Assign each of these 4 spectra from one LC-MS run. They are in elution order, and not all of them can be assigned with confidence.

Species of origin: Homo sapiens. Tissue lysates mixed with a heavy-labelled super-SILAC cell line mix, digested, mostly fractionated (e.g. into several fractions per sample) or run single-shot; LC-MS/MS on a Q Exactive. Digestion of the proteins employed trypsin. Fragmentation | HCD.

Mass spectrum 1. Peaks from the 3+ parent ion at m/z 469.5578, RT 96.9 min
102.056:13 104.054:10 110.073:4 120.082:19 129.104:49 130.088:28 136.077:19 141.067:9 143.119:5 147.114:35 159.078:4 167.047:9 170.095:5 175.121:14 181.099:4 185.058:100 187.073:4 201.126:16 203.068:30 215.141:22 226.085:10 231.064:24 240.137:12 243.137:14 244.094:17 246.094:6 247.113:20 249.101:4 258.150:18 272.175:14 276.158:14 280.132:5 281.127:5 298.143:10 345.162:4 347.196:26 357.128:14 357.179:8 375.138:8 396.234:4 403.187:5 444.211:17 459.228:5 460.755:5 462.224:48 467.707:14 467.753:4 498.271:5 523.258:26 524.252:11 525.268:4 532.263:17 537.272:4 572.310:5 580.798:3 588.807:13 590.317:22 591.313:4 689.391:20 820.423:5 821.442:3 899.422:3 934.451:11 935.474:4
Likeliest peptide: DDIENMVKN[Deamidated]AEK
Reliability: secure
Alternative assignments: -
Elemental formula: C57H95N15O24S; Bond coverage: 8 of 11
Annotated peaks: 147.114 = y1, 276.158 = y2, 347.196 = y3, 462.224 = y4, 590.317 = y5, 689.391 = y6, 532.263 = y9^2, 588.807 = y10^2, 231.064 = b2, 129.104 = y1-H2O, 130.088 = y1-NH3, 258.150 = y2-H2O, 444.211 = y4-H2O, 572.310 = y5-H2O, 459.228 = y8-NH3^2, 523.258 = y9-H2O^2, 203.068 = a2, 159.078 = int. N[Deamidated]A-CO, 187.073 = int. N[Deamidated]A, 215.141 = int. IE-CO, 226.085 = int. EN-H2O, 243.137 = int. IE, 244.094 = int. EN, 246.094 = int. NM, 345.162 = int. NMV, 357.128 = int. ENM-H2O, 357.179 = int. IEN, 375.138 = int. ENM, 102.056 = imm E, 104.054 = imm M

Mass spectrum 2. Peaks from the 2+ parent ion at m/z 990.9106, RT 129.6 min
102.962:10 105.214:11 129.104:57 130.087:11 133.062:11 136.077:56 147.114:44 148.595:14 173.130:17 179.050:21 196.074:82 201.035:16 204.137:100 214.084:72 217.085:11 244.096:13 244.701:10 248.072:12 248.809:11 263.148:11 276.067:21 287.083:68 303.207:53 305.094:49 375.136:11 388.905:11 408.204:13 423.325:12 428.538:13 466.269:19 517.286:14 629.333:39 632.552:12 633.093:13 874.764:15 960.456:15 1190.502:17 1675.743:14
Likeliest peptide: GC[Carbamidomethyl]SLNC[Carbamidomethyl]VDDSQ[Deamidated]DYYVGK
Reliability: favoured
Alternative assignments: GC[Carbamidomethyl]SLN[Deamidated]C[Carbamidomethyl]VDDSQDYYVGK - outside chance
The fragments leave the site open.
Annotated peaks for the leading candidate: 147.114 = y1, 204.137 = y2, 303.207 = y3, 466.269 = y4, 629.333 = y5, 1190.502 = y10, 305.094 = b3, 129.104 = y1-H2O, 130.087 = y1-NH3, 287.083 = b3-H2O, 217.085 = int. SQ[Deamidated], 248.072 = int. C[Carbamidomethyl]S, 375.136 = int. C[Carbamidomethyl]VD, 136.077 = imm Y

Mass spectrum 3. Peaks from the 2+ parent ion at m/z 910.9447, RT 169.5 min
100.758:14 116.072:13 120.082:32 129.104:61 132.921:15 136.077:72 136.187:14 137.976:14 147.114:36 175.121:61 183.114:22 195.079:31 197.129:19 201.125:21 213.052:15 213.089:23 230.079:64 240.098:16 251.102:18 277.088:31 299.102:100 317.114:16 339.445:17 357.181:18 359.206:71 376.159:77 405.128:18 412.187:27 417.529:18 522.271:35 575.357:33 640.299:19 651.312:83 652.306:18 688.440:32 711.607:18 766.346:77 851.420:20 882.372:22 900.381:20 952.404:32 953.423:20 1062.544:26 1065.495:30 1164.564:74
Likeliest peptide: NDSLAGVVIADN[Deamidated]EYPSR
Reliability: secure
Alternative assignments: -
Elemental formula: C77H121N21O30; Bond coverage: 10 of 16
Annotated peaks: 175.121 = y1, 359.206 = y3, 522.271 = y4, 651.312 = y5, 766.346 = y6, 952.404 = y8, 1065.495 = y9, 1164.564 = y10, 230.079 = b2, 317.114 = b3, 652.306 = y12-NH3^2, 213.052 = b2-NH3, 299.102 = b3-H2O, 412.187 = b4-H2O, 640.299 = b7-NH3, 183.114 = int. SL-H2O, 201.125 = int. SL, 136.077 = imm Y

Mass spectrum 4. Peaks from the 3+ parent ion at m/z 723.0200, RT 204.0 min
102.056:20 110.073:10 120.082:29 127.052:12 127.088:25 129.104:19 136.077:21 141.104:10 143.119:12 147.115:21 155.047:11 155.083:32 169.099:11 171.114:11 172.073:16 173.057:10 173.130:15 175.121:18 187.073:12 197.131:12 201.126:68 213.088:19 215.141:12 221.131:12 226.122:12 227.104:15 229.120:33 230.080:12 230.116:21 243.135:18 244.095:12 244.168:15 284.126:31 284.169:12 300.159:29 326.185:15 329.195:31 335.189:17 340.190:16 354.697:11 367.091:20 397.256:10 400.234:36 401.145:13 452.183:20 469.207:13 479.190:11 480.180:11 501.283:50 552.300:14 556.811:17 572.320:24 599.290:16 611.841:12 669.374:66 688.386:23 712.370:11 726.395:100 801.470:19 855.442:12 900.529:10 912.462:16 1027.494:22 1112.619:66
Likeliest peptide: GPELMAIEGLEN[Deamidated]GEGPATAGPR
Reliability: secure
Alternative assignments: -
Elemental formula: C91H147N25O34S; Bond coverage: 14 of 21
Annotated peaks: 175.121 = y1, 329.195 = y3, 400.234 = y4, 501.283 = y5, 572.320 = y6, 669.374 = y7, 335.189 = y7^2, 726.395 = y8, 855.442 = y9, 912.462 = y10, 1027.494 = y11, 155.083 = b2, 284.126 = b3, 599.290 = b6, 712.370 = b7, 326.185 = y7-H2O^2, 354.697 = y8-H2O^2, 127.088 = a2, 226.122 = int. GPA, 230.116 = int. TAG, 244.095 = int. GEG, 300.159 = int. IEG, 340.190 = int. PEL, 102.056 = imm E